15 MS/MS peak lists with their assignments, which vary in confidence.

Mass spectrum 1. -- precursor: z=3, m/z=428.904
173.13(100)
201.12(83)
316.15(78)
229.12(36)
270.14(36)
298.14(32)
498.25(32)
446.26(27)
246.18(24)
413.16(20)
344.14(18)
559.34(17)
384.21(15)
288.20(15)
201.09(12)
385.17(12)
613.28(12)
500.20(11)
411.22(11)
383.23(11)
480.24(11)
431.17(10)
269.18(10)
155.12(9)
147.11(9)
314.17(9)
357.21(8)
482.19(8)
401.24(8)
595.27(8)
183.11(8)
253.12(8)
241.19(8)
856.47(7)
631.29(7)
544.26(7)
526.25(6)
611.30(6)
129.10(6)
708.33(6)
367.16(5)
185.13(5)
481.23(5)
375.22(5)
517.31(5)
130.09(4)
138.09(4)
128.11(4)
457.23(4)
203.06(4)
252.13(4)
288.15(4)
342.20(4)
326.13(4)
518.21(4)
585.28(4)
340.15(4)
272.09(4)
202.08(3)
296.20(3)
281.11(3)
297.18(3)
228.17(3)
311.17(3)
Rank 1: SLDLDS(-h2o)IIAEVK (prob. 60%); else SLDLD(-h2o)SIIAEVK (prob. 20%); else SLD(-h2o)LDSIIAEVK (prob. 5%)
Fragment matches (top candidate): y1 at 147.11, y2 at 246.18, y3 at 375.22, y4 at 446.26, y5 at 559.34, y8 at 856.47, b2 at 201.12, b3 at 316.15, b5 at 544.26, b6 at 613.28, y1-18 at 129.10, y1-17 at 130.09, y2-18 at 228.17, y3-18 at 357.21, b2-18 at 183.11, b3-18 at 298.14, b4-18 at 411.22, b5-18 at 526.25, b6-18 at 595.27, a2 at 173.13, a3 at 288.15, a6 at 585.28, IA internal at 185.13, AE internal at 201.09, LD internal at 229.12, S(-h2o)II internal at 296.20, IAE internal at 314.17, LDL internal at 342.20, DLD internal at 344.14, DLDS(-h2o) internal at 413.16, LDLD internal at 457.23

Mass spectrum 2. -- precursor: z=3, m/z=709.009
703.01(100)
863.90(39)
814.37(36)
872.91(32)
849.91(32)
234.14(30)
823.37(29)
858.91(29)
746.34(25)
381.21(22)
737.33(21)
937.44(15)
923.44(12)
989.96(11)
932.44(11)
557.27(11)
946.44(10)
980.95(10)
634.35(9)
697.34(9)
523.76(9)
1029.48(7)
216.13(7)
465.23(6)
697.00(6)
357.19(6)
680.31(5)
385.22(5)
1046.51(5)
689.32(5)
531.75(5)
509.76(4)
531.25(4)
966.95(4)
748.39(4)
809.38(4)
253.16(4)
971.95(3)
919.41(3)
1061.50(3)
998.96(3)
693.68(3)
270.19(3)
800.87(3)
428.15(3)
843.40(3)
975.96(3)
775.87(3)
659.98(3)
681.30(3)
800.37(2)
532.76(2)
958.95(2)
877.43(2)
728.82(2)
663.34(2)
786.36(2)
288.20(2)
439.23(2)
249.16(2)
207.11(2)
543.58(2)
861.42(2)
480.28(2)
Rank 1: LRDGDRFWW(ox)ENPGVFSK (prob. 75%)
Fragment matches: y2 at 234.14, y3 at 381.21, y4 at 480.28, y6 at 634.35, y7 at 748.39, y8 at 877.43, b2 at 270.19, b3 at 385.22, b5 at 557.27, b6^2 at 357.19, b8 at 1046.51, b8^2 at 523.76, b10^2 at 689.32, b11^2 at 746.34, b13^2 at 823.37, b14^2 at 872.91, b15^2 at 946.44, b16^2 at 989.96, y2-18 at 216.13, y9-18 at 1061.50, y9-18^2 at 531.25, y12-18^2 at 775.87, y15-18^2 at 919.41, b2-17 at 253.16, b7-17 at 843.40, b8-17 at 1029.48, b10-18^2 at 680.31, b11-18^2 at 737.33, b13-18^2 at 814.37, b14-18^2 at 863.90, b15-18^2 at 937.44, b16-18^2 at 980.95, precursor-18^3 at 703.01, y9-18^2 M+1 at 531.75

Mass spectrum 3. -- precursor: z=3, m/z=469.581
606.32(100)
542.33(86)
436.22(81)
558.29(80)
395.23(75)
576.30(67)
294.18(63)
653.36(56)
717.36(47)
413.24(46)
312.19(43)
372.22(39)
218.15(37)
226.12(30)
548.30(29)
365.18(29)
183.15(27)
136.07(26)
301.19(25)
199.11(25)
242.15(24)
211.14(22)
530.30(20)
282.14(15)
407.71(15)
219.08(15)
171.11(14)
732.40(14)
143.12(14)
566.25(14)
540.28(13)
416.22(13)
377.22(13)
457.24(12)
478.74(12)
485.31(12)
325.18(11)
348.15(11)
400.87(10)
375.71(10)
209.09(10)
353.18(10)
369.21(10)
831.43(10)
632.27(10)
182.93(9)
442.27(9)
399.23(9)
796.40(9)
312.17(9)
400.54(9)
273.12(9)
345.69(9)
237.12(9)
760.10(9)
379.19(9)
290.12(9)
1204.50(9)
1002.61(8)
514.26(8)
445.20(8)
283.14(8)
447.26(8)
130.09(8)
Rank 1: TPITYPQGLAM(ox)AK (prob. 99%)
Mods: oxidation on M11
Elemental formula: C63H103N15O19S
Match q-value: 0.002
Organism: Mus musculus
Order not shown by the fragments: T1-P2, P6-Q7, G8-L9, A12-K13
Fragment matches: y2 at 218.15, y3 at 365.18, y4 at 436.22, y6 at 606.32, y8 at 831.43, y8^2 at 416.22, b2 at 199.11, b3 at 312.19, b4 at 413.24, b5 at 576.30, y1-17 at 130.09, y3-64 at 301.19, y4-64 at 372.22, y5-64 at 485.31, y6-64 at 542.33, y7-17 at 717.36, y8-17^2 at 407.71, b3-18 at 294.18, b4-18 at 395.23, b5-18 at 558.29, a2 at 171.11, a5 at 548.30, PI-28 internal at 183.15, PI internal at 211.14, AM(ox) internal at 219.08, PQ internal at 226.12, GLA internal at 242.15, AM(ox)A internal at 290.12, Y immonium at 136.07

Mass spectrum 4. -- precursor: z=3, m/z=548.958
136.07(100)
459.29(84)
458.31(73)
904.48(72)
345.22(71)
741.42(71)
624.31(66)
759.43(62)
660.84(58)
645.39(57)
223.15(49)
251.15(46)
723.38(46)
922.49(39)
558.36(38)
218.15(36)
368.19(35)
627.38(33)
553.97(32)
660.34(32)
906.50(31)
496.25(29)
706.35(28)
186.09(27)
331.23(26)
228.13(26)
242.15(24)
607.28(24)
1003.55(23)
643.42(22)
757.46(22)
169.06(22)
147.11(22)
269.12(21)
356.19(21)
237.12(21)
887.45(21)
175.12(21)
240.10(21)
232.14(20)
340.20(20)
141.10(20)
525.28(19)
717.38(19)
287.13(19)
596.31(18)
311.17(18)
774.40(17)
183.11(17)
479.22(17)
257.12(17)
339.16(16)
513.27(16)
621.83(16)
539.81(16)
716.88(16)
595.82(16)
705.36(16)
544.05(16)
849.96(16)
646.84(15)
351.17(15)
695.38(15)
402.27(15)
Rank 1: GQT(-h2o)VQQVYNSVGALAK (prob. 45%)
Fragment matches: y1 at 147.11, y2 at 218.15, y3 at 331.23, y4 at 402.27, y5 at 459.29, y6 at 558.36, y7 at 645.39, y8 at 759.43, y9 at 922.49, b2 at 186.09, b3 at 269.12, b4 at 368.19, b5 at 496.25, b6 at 624.31, b7 at 723.38, y7-18 at 627.38, y8-18 at 741.42, y9-18 at 904.48, y10-18 at 1003.55, b2-17 at 169.06, b4-17 at 351.17, b5-17 at 479.22, b6-17 at 607.28, b7-18 at 705.36, b7-17 at 706.35, a4 at 340.20, a6 at 596.31, a7 at 695.38, T(-h2o)V internal at 183.11, VQ internal at 228.13, GAL internal at 242.15, QQ internal at 257.12, QT(-h2o)V internal at 311.17, VQQ internal at 356.19, Y immonium at 136.07

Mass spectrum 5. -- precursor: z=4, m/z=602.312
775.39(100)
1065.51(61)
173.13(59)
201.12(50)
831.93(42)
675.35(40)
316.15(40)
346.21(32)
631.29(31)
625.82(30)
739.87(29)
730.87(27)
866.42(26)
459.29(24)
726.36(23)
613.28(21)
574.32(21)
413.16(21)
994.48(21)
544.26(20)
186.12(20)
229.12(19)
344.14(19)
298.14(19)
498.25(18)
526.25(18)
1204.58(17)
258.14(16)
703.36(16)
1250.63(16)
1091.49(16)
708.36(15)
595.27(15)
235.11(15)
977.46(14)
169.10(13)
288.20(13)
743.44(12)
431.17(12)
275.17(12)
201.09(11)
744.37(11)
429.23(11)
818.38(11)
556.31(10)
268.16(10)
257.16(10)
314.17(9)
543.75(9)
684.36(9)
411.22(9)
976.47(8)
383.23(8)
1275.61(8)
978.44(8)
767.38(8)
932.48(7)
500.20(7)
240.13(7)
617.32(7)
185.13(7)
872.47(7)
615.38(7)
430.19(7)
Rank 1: SLDLDSIIAEVK(cam)AQYEDIAQK (prob. 90%)
Mods: carbamidomethylation on K12
Elemental formula: C105H172N26O38
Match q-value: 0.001
Organism: Homo sapiens
Order not shown by the fragments: S1-L2, Q20-K21
Fragment matches: y2 at 275.17, y3 at 346.21, y4 at 459.29, y5 at 574.32, y6 at 703.36, y7 at 866.42, y8 at 994.48, y9 at 1065.51, y10 at 1250.63, y10^2 at 625.82, y11^2 at 675.35, y12^2 at 739.87, y13^2 at 775.39, y14^2 at 831.93, b2 at 201.12, b3 at 316.15, b4 at 429.23, b5 at 544.26, b6 at 631.29, b7 at 744.37, y2-18 at 257.16, y2-17 at 258.14, y5-18 at 556.31, y8-18 at 976.47, y8-17 at 977.46, y12-18^2 at 730.87, b3-18 at 298.14, b4-18 at 411.22, b5-18 at 526.25, b6-18 at 613.28, b7-18 at 726.36, a2 at 173.13, IA internal at 185.13, AE internal at 201.09, LD internal at 229.12, IAE internal at 314.17, DLD internal at 344.14, DLDS internal at 431.17

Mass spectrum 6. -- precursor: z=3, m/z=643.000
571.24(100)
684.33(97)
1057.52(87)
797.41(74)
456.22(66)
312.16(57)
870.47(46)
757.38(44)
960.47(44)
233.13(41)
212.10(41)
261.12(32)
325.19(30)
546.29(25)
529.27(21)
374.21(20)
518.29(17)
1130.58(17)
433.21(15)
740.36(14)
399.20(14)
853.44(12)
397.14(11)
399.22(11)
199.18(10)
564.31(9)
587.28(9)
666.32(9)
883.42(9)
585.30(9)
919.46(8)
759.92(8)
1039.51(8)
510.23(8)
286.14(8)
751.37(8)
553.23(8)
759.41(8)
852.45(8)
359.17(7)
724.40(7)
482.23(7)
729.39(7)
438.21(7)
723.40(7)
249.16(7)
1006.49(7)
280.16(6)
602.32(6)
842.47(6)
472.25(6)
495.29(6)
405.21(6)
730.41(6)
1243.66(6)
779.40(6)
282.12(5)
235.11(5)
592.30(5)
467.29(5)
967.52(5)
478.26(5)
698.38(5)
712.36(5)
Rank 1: LGLDFPNLPYLIDGSHK(fo) (prob. 85%)
Mods: formylation on K17
Elemental formula: C90H135N21O26
Order not shown by the fragments: L1-D4, P6-N7, H16-K17
Fragment matches: y2 at 312.16, y3 at 399.20, y4 at 456.22, y5 at 571.24, y6 at 684.33, y7 at 797.41, y8 at 960.47, y9 at 1057.52, y9^2 at 529.27, b4 at 399.22, b5 at 546.29, b7 at 757.38, b8 at 870.47, b9 at 967.52, b10 at 1130.58, b11 at 1243.66, y4-18 at 438.21, y5-18 at 553.23, y6-18 at 666.32, y7-18 at 779.40, y9-18 at 1039.51, b7-17 at 740.36, b8-18 at 852.45, b8-17 at 853.44, a5 at 518.29, a7 at 729.39, a8 at 842.47, PN internal at 212.10, PY-28 internal at 233.13, PY internal at 261.12, GSH internal at 282.12, GLD internal at 286.14, PNL internal at 325.19, FPN internal at 359.17, LPY internal at 374.21, DGSH internal at 397.14, GLDF internal at 433.21, FPNL internal at 472.25, PNLPY internal at 585.30, PYLID internal at 602.32, PNLPYL internal at 698.38

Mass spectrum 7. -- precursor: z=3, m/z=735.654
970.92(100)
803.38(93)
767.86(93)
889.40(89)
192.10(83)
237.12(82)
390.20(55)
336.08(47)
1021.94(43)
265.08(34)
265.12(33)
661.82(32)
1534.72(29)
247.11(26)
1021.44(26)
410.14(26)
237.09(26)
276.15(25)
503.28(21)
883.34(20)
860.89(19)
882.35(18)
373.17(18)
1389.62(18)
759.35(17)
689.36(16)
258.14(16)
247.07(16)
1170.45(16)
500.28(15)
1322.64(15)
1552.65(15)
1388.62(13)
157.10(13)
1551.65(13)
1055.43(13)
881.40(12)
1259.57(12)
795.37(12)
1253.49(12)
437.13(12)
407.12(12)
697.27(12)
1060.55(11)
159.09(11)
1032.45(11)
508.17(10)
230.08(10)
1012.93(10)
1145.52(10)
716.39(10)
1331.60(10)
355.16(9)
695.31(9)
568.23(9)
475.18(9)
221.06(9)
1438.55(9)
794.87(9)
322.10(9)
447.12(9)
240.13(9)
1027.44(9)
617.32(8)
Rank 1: YTM(diox)GDAPDFDRSQWLNEK (prob. 90%)
Mods: dioxidation on M3
Elemental formula: C95H137N25O34S
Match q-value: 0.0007
Order not shown by the fragments: P7-D8, F9-D10, R11-Q13, E17-K18
Fragment matches: y2 at 276.15, y3 at 390.20, y4 at 503.28, y5 at 689.36, y8 at 1060.55, y10 at 1322.64, y10^2 at 661.82, y12 at 1534.72, y12^2 at 767.86, y13^2 at 803.38, y14^2 at 860.89, y15^2 at 889.40, y16^2 at 970.92, y17^2 at 1021.44, b2 at 265.12, y2-18 at 258.14, y3-17 at 373.17, y12-17^2 at 759.35, y13-17^2 at 794.87, y17-17^2 at 1012.93, b2-18 at 247.11, b3-18 at 410.14, a2 at 237.12, M(diox)G internal at 221.06, TM(diox)-28 internal at 237.09, TM(diox)-18 internal at 247.07, TM(diox) internal at 265.08, TM(diox)G internal at 322.10, M(diox)GD internal at 336.08, M(diox)GDA internal at 407.12, TM(diox)GD internal at 437.13, PDFD internal at 475.18, W immonium at 159.09, y13-17^2 M+1 at 795.37, y17^2 M+1 at 1021.94

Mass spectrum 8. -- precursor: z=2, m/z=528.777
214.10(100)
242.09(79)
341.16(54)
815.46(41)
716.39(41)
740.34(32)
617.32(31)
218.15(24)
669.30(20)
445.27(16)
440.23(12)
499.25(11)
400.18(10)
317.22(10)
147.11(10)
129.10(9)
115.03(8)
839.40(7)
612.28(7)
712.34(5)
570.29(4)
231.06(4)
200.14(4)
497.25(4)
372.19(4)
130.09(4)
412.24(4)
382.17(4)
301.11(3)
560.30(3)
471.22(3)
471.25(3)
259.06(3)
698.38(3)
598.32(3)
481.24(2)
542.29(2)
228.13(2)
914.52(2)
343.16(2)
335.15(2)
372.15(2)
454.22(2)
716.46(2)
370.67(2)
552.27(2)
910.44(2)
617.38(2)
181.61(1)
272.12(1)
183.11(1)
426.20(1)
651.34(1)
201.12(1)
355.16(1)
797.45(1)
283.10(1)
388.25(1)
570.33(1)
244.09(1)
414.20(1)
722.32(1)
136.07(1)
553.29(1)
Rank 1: (fo)-LVHSM(ox)QVAK (prob. 40%); else (fo)-LVH(ox)SMQVAK (prob. 35%); else LVHS(fo)M(ox)QVAK (prob. 10%)
Organism: Mus musculus
Fragment matches (top candidate): y1 at 147.11, y2 at 218.15, y3 at 317.22, y4 at 445.27, b5 at 612.28, b6 at 740.34, b6^2 at 370.67, b7 at 839.40, b8 at 910.44, y1-18 at 129.10, y1-17 at 130.09, y2-18 at 200.14, y2-17 at 201.12, b6-18 at 722.32, a6 at 712.34

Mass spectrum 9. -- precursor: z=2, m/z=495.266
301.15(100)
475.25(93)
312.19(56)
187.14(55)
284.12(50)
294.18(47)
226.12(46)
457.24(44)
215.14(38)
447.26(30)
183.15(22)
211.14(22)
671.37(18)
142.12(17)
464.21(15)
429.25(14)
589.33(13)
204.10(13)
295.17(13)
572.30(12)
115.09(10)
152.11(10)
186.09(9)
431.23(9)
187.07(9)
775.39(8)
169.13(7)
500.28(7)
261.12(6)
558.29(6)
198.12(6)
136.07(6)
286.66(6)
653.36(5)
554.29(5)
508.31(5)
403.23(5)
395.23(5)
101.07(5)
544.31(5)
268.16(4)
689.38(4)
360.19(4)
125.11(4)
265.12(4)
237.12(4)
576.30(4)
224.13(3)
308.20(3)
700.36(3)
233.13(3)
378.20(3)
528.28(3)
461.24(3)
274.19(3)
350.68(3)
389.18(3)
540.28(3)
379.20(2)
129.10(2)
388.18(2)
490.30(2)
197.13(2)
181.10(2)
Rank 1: LTPITYPQG (prob. 99%)
Mods: none
Elemental formula: C46H72N10O14
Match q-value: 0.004
Organism: Mus musculus
Order not shown by the fragments: L1-T2, I4-T5, Q8-G9
Fragment matches: y2 at 204.10, y3 at 301.15, y4 at 464.21, y7 at 775.39, b2 at 215.14, b3 at 312.19, b6 at 689.38, y2-18 at 186.09, y2-17 at 187.07, y3-17 at 284.12, b2-18 at 197.13, b3-18 at 294.18, b5-18 at 508.31, b6-18 at 671.37, a2 at 187.14, PI-28 internal at 183.15, PQ-28 internal at 198.12, PI internal at 211.14, PQ internal at 226.12, YP-28 internal at 233.13, TY-28 internal at 237.12, YP internal at 261.12, TY internal at 265.12, ITY-18 internal at 360.19, ITY internal at 378.20, YPQ internal at 389.18, PITY internal at 475.25, PITYP internal at 572.30, PITYPQ internal at 700.36, Q immonium at 101.07, Y immonium at 136.07

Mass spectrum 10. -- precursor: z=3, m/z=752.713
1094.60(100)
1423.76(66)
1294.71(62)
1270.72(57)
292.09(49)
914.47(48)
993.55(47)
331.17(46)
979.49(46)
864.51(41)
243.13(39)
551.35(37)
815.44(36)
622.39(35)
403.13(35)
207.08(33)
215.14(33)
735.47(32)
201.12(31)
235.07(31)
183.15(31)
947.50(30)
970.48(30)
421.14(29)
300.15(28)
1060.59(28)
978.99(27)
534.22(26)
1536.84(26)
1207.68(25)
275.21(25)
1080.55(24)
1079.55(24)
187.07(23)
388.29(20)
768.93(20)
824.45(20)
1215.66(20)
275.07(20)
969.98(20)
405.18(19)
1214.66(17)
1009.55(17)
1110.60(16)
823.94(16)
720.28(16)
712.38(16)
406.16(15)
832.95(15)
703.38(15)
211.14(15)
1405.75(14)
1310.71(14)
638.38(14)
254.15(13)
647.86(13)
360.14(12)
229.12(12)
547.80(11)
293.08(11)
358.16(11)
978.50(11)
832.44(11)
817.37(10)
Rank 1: ADLEM(diox)QIESLTEELAYLKK (prob. 90%)
Mods: dioxidation on M5
Elemental formula: C98H162N22O36S
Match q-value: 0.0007
Organism: Homo sapiens
Order not shown by the fragments: A1-D2
Fragment matches: y2 at 275.21, y3 at 388.29, y4 at 551.35, y5 at 622.39, y6 at 735.47, y7 at 864.51, y8 at 993.55, y9 at 1094.60, y9^2 at 547.80, y10 at 1207.68, y11 at 1294.71, y11^2 at 647.86, y12 at 1423.76, y12^2 at 712.38, y13 at 1536.84, y13^2 at 768.93, y14^2 at 832.95, y15^2 at 914.47, y16^2 at 978.99, b2 at 187.07, b3 at 300.15, b6 at 720.28, y12-18 at 1405.75, y12-18^2 at 703.38, y14-18^2 at 823.94, y14-17^2 at 824.45, y16-18^2 at 969.98, y16-17^2 at 970.48, SL internal at 201.12, LT internal at 215.14, DL internal at 229.12, LE internal at 243.13, EM(diox)-18 internal at 275.07, M(diox)Q internal at 292.09, EM(diox) internal at 293.08, DLE internal at 358.16, TEE internal at 360.14, EM(diox)Q-18 internal at 403.13, M(diox)QI internal at 405.18, LEM(diox) internal at 406.16, EM(diox)Q internal at 421.14, LEM(diox)Q internal at 534.22, y16^2 M+1 at 979.49

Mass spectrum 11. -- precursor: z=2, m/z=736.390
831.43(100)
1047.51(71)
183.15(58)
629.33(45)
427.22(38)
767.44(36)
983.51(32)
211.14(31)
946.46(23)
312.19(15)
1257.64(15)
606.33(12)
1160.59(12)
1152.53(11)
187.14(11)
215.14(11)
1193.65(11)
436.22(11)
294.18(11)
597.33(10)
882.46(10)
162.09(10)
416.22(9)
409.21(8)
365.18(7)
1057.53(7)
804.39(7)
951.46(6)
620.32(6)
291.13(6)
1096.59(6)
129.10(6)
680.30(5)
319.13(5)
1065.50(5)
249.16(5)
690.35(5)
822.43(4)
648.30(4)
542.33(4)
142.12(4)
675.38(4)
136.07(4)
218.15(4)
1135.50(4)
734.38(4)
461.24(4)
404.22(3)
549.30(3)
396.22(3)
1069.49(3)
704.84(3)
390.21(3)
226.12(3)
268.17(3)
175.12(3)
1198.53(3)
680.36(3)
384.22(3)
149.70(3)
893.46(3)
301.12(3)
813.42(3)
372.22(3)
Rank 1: LTPITDPQGLAM(ox)AK (prob. 75%)
Fragment matches: y2 at 218.15, y3 at 365.18, y4 at 436.22, y5 at 549.30, y6 at 606.33, y7 at 734.38, y8 at 831.43, y8^2 at 416.22, y9 at 946.46, y10 at 1047.51, y11 at 1160.59, y12 at 1257.64, y12^2 at 629.33, b2 at 215.14, b3 at 312.19, y1-18 at 129.10, y4-64 at 372.22, y6-64 at 542.33, y8-64 at 767.44, y8-64^2 at 384.22, y9-64 at 882.46, y10-64 at 983.51, y11-64 at 1096.59, y12-64 at 1193.65, y12-64^2 at 597.33, y12-18^2 at 620.32, b3-18 at 294.18, a2 at 187.14, PI-28 internal at 183.15, PI internal at 211.14, PQ internal at 226.12, PQGL internal at 396.22, PITD internal at 427.22

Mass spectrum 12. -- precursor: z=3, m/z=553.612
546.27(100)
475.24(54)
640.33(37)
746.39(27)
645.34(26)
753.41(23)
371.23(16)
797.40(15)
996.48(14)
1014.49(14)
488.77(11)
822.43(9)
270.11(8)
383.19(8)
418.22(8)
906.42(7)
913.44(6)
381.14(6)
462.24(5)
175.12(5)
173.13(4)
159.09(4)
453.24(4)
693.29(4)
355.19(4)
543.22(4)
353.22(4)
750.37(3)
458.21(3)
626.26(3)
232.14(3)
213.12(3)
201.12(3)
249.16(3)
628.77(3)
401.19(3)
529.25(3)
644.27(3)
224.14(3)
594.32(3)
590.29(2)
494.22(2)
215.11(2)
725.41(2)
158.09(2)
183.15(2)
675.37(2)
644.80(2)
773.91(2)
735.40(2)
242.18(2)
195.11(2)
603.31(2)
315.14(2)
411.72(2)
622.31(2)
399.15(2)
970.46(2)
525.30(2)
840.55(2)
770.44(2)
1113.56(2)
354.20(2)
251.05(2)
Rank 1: KLQ(deam)PGDLC(cam)TVAGWGR (prob. 99%)
Mods: deamidation on Q3 and carbamidomethylation on C8
Elemental formula: C72H115N21O22S
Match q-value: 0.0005
Organism: Mus musculus
Order not shown by the fragments: K1-L2, P4-G5
Fragment matches: y1 at 175.12, y2 at 232.14, y3 at 418.22, y4 at 475.24, y5 at 546.27, y6 at 645.34, y7 at 746.39, y8 at 906.42, y12^2 at 644.80, b2 at 242.18, b3 at 371.23, b5 at 525.30, b6 at 640.33, b7 at 753.41, b8 at 913.44, b9 at 1014.49, b10 at 1113.56, y1-17 at 158.09, y2-17 at 215.11, y3-17 at 401.19, y4-17 at 458.21, y5-17 at 529.25, b3-18 at 353.22, b3-17 at 354.20, b6-18 at 622.31, b7-18 at 735.40, b9-18 at 996.48, a7 at 725.41, TV-28 internal at 173.13, TV internal at 201.12, PGD internal at 270.11, AGW internal at 315.14, PGDL internal at 383.19, Q(deam)PGD internal at 399.15, PGDLC(cam) internal at 543.22, PGDLC(cam)T internal at 644.27, W immonium at 159.09

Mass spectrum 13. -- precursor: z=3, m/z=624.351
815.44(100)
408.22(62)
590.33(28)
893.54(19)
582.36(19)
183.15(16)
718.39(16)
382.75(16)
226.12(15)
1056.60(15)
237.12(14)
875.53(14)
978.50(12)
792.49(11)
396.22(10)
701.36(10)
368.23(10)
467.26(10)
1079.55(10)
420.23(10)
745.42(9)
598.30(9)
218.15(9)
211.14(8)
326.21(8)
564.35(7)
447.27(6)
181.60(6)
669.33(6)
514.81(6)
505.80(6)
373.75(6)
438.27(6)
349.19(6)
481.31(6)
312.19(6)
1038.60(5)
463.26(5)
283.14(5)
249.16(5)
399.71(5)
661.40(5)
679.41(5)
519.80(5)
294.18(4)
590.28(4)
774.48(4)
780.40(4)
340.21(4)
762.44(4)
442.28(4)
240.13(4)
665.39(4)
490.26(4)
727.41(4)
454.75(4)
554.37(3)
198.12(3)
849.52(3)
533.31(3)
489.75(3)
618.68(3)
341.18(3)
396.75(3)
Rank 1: (pyro)-EKKLTPITYPQGLAMAK (prob. 60%)
Fragment matches: y2 at 218.15, y3 at 349.19, y4 at 420.23, y5 at 533.31, y6 at 590.33, y7 at 718.39, y8 at 815.44, y8^2 at 408.22, y9 at 978.50, y9^2 at 489.75, y10 at 1079.55, b2 at 240.13, b3 at 368.23, b4 at 481.31, b5 at 582.36, b6 at 679.41, b6^2 at 340.21, b7 at 792.49, b7^2 at 396.75, b8 at 893.54, b8^2 at 447.27, b9 at 1056.60, y7-17 at 701.36, y8-17^2 at 399.71, b5-18 at 564.35, b6-18 at 661.40, b7-18 at 774.48, b8-18 at 875.53, b8-18^2 at 438.27, b9-18 at 1038.60, b9-18^2 at 519.80, a5 at 554.37, PI-28 internal at 183.15, PQ-28 internal at 198.12, PI internal at 211.14, PQ internal at 226.12, PQG internal at 283.14, LTP-18 internal at 294.18, LTP internal at 312.19, PQGL internal at 396.22, PQGLA internal at 467.26, PQGLAM internal at 598.30, y9^2 M+1 at 490.26

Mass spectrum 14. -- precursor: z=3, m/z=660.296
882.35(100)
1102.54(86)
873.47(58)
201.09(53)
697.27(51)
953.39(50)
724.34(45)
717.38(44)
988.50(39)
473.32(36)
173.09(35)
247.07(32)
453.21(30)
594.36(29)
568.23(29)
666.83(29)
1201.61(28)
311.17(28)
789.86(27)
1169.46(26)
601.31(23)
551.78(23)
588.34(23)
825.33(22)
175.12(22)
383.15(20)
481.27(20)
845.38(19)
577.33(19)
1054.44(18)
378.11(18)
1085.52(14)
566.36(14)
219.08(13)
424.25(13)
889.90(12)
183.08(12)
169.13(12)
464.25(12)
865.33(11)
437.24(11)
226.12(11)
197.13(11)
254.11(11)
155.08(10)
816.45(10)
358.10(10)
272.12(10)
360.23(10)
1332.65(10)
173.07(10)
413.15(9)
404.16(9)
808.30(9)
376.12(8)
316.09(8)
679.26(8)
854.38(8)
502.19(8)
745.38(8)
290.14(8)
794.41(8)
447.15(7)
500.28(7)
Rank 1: EAAQ(deam)MDMVNDGVEDLRGK (prob. 99%)
Mods: deamidation on Q4
Elemental formula: C79H131N23O32S2
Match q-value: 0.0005
Organism: Mus musculus
Order not shown by the fragments: E1-A2, R16-K18
Fragment matches: y3 at 360.23, y4 at 473.32, y5 at 588.34, y6 at 717.38, y7 at 816.45, y8 at 873.47, y8^2 at 437.24, y9 at 988.50, y10 at 1102.54, y10^2 at 551.78, y11 at 1201.61, y11^2 at 601.31, y12 at 1332.65, y12^2 at 666.83, y13^2 at 724.34, y14^2 at 789.86, y15^2 at 854.38, y16^2 at 889.90, b2 at 201.09, b3 at 272.12, y10-17 at 1085.52, y15-18^2 at 845.38, b2-18 at 183.08, b3-18 at 254.11, b4-18 at 383.15, a2 at 173.09, MD-28 internal at 219.08, MD internal at 247.07, Q(deam)MD internal at 376.12, MDM internal at 378.11, AQ(deam)MD internal at 447.15

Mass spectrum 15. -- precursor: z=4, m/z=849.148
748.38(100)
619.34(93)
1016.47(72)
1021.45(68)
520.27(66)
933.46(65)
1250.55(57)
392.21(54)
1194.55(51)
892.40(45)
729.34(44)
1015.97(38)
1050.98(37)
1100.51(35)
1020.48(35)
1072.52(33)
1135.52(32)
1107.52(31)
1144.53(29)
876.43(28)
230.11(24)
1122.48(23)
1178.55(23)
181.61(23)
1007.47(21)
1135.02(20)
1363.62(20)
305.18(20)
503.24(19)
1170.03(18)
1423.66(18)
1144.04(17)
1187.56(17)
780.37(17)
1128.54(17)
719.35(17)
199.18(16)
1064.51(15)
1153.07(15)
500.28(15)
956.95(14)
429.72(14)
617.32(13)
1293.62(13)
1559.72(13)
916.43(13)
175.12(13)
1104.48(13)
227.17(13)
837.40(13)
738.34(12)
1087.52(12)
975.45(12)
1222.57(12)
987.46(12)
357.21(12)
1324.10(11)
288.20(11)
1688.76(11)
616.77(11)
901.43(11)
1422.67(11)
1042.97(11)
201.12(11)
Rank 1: KDIENQ(deam)YETQITQIEHEVSSSGQEVQSSAK (prob. 55%); else KDIEN(deam)QYETQITQIEHEVSSSGQEVQSSAK (prob. 40%)
Organism: Homo sapiens
Fragment matches (top candidate): y3 at 305.18, y4 at 392.21, y5 at 520.27, y6 at 619.34, y7 at 748.38, y8 at 876.43, y9 at 933.46, y10 at 1020.48, y11 at 1107.52, y12 at 1194.55, y13 at 1293.62, y14 at 1422.67, y15 at 1559.72, y15^2 at 780.37, y16 at 1688.76, y17^2 at 901.43, y19^2 at 1015.97, y20^2 at 1072.52, b3 at 357.21, b6 at 729.34, b7 at 892.40, b8 at 1021.45, b9 at 1122.48, b10 at 1250.55, b11 at 1363.62, b17^2 at 1050.98, b18^2 at 1100.51, b19^2 at 1144.04, b20^2 at 1187.56, y2-17 at 201.12, y5-17 at 503.24, y8-18^2 at 429.72, y9-17 at 916.43, y18-17^2 at 956.95, y19-17^2 at 1007.47, y24-18^2 at 1324.10, b9-18 at 1104.48, b10-18^2 at 616.77, b19-18^2 at 1135.02, b19-17^2 at 1135.52, b20-18^2 at 1178.55, TQ internal at 230.11, y19^2 M+1 at 1016.47, b19^2 M+1 at 1144.53

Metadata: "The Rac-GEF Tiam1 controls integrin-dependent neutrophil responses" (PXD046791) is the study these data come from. Taxonomy: Mus musculus. Experimental condition: material: neutrophils; treatment: fMLP; bait GST-Rac1-G15A; extract: GST-Rac1-G15A pull-down, high-pH reversed-phase fractions. Protease used: trypsin. The instrument in this experiment was Orbitrap Fusion Lumos; ions were fragmented by HCD.